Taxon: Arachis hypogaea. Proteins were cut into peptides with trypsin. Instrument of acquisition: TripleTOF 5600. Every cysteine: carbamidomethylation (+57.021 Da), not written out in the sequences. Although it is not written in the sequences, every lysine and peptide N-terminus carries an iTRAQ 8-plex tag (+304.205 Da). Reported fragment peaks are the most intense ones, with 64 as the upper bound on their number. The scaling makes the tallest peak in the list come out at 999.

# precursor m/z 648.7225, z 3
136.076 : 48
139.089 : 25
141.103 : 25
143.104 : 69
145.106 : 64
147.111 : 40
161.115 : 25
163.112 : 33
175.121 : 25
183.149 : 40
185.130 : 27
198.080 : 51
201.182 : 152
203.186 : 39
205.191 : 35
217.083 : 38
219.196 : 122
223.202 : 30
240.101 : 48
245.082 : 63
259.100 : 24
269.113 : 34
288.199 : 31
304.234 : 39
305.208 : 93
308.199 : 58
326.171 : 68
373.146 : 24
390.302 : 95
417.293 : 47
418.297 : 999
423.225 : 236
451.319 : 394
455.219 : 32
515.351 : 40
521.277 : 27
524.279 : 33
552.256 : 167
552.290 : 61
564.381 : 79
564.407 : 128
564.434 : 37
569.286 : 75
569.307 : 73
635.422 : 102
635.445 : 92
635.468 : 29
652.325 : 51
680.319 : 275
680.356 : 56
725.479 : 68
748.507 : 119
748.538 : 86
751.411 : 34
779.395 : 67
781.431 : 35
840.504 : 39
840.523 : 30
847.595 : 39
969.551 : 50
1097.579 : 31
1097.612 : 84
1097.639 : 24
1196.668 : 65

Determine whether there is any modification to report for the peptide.
No modifications to list.

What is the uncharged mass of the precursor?
1943.146 Da, where the mass equals 3 times (m/z − 1.00728).

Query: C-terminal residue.
The residue is lysine (K).

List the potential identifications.
LPPIDEQVIALK
Certainty: secure

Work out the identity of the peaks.
451.32: y1; 564.41: y2; 635.45: y3; 748.54: y4; 847.60: y5; 418.30: b1; 515.35: b2; 725.48: b4; 840.50: b5; 969.55: b6; 1097.61: b7; 1196.67: b8; 390.30: a1; 185.13: internal-IA; 308.20: internal-PPI; 326.17: internal-PID; 423.23: internal-PPID

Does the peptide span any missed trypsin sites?
It has none.

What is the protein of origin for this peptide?
FAD-binding PCMH-type domain-containing protein (Ahy_A02g007784, A0A445EDF0), residues 227 to 238 (not unique: other genes encoding it, 1).

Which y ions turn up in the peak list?
y1, y2, y3, y4 and y5.

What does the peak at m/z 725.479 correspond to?
m/z 725.479 is assigned as b4, that is, the first 4 residues (LPPI), charge 1+.